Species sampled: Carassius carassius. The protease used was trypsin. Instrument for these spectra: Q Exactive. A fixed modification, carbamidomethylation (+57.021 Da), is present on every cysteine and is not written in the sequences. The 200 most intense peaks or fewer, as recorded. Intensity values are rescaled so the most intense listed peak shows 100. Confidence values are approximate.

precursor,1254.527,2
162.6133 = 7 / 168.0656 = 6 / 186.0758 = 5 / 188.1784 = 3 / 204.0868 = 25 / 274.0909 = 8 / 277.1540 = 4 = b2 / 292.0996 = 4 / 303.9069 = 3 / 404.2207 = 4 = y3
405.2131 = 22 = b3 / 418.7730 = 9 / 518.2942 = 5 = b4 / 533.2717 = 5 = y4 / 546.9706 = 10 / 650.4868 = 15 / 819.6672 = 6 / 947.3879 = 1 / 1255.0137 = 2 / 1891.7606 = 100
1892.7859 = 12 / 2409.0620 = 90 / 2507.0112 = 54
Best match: IYQLPDADS[+79.9663]DEDEEFKEQTR 85%
Chemical formula: C103H155N26O45P; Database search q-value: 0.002; Order not shown by the fragments: I1-Y2, P5-K16, Q18-R20